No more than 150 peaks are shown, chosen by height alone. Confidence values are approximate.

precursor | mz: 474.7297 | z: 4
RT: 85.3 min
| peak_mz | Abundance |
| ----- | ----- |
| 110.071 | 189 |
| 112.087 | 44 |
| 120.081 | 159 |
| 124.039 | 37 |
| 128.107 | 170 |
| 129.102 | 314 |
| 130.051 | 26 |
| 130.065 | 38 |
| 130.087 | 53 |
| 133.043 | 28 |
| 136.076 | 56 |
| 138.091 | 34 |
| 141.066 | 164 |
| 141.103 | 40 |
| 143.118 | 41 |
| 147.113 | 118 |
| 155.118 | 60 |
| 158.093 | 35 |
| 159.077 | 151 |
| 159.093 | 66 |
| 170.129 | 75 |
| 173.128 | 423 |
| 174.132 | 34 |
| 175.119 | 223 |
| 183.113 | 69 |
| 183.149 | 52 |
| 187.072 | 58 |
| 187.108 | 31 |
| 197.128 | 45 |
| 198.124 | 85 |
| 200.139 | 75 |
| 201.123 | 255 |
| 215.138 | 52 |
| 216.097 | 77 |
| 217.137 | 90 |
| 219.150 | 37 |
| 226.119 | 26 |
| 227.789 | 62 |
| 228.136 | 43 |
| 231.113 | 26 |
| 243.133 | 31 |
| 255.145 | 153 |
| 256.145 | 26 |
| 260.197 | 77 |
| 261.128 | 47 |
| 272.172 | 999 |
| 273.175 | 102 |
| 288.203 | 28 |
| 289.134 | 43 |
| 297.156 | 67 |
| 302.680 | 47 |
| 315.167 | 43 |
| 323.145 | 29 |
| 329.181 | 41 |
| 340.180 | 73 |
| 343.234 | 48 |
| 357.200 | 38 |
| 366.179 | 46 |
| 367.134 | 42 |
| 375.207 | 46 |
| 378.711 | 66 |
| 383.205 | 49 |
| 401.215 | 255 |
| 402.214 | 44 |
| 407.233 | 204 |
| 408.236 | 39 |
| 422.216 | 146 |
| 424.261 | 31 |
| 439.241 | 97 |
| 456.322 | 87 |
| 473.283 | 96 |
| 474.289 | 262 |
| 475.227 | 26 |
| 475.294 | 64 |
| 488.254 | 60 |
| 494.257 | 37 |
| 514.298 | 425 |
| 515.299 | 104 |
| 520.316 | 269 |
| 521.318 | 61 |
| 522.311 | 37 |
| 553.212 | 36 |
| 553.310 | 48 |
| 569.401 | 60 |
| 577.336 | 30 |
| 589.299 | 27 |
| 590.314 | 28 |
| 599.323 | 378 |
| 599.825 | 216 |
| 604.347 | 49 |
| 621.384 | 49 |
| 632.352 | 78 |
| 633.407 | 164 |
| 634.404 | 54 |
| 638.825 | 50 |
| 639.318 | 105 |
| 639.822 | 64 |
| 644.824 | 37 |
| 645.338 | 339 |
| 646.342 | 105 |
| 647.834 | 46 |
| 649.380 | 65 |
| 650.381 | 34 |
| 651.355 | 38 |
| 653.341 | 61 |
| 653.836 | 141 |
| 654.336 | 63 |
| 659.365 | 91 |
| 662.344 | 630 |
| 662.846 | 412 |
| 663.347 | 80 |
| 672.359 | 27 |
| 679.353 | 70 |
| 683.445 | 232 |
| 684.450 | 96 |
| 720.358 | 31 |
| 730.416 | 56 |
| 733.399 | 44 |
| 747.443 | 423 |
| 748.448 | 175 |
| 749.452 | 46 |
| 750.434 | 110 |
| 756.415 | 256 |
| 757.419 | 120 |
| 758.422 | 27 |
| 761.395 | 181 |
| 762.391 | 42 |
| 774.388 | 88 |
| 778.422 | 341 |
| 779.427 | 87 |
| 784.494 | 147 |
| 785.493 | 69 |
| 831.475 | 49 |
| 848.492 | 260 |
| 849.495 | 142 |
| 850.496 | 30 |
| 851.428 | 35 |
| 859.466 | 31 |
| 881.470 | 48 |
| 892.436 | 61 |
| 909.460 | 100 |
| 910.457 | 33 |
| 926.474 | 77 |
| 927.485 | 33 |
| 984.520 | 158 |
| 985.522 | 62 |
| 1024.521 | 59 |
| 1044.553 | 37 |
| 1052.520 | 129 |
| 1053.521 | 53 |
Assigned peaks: y6 (756.415); y1 (175.119); imm. H (110.071); a2 (159.077); y6 13C (757.419); y5 (659.365); y6^2 (378.711); imm. W (159.093); b2 (187.072); imm. R-17 (112.087); y11^3 (494.257); y1-17 (158.093); imm. C(cam) (133.043); y10^2 (672.359); y6 13C2 (758.422)
What it could be:
- GEDNHWIC[+57.0215]KPWNLAR (90%)
Mods: carbamidomethylation on C8
Monoisotopic mass: 1894.8897 Da
Matched intensity: 9%
Bond coverage: 6 of 14
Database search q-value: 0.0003
Organism: Mus musculus
Measured neutral mass: 1894.890 Da
Order not fixed by the main ion series: G1-E2, D3-N4, W6-K9, W11-A14

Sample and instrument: Biological source: Mus musculus. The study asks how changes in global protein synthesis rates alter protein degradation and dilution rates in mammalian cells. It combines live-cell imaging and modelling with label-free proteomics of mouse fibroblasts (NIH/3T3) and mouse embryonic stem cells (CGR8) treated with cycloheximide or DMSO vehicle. Digestion: trypsin. Recorded with HCD fragmentation (instrument: Orbitrap Exploris 480).